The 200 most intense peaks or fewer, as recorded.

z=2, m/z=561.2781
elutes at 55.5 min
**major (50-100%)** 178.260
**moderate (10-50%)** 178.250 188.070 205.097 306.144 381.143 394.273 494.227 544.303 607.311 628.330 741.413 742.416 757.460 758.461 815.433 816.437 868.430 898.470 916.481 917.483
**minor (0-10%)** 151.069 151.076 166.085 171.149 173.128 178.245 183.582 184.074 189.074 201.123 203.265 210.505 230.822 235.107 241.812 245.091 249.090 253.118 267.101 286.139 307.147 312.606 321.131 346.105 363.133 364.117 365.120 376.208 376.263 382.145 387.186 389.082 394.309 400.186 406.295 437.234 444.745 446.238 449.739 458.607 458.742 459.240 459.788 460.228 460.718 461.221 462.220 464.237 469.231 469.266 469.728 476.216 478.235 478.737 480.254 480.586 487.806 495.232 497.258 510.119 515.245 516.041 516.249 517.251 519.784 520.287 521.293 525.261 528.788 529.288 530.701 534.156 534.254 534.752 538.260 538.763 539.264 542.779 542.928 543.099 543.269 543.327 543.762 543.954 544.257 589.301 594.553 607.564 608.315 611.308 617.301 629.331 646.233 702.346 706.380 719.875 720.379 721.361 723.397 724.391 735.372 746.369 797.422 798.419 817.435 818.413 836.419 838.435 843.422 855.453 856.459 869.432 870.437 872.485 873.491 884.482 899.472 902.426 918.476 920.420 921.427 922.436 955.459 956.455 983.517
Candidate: GEVTQLLNTM(ox) (confidence 99%)
Elemental formula: C46H80N12O18S; Calculated mass: 1120.5434 Da; Precursor mass error: -1.6 ppm; Share of listed intensity explained: 27%; Bonds covered: 6 of 9; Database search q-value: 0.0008; Organism: Homo sapiens; Stretches of unproven order: G1-V3, T9-M10
What each peak is:
y2 +TM(ox) 267.101
y3 +N 381.143
y4 +L 494.227
y5 +L 607.311
y6 +Q 735.372
y7 +T 836.419
b3 +GEV 286.139
b4 +T 387.186
b5 +Q 515.245
b6 +L 628.330
b7 +L 741.413
b8 +N 855.453
y2-H2O 249.090
y3-H2O 363.133
y3-NH3 364.117
y4-H2O 476.216
y5-H2O 589.301
y7-H2O 818.413
b6-NH3 611.308
b7-H2O 723.397
b7-NH3 724.391
b8-NH3 838.435
y3-NH3+i 365.120
y3+i 382.145
y4+i 495.232
b5+i 516.249
y5+i 608.315
b6+i 629.331
b7+i 742.416
b8+i 856.459

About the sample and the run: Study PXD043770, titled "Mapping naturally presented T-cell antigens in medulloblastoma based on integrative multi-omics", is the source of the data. Sample origin: Homo sapiens. Sample details: material: brain tumor tissue; clinical group: medulloblastoma; extract: HLA class I immunoprecipitation (W6/32). No protease step here; the peptides were measured undigested. The mass spectrometer used was Orbitrap Fusion Lumos, with CID as the fragmentation method.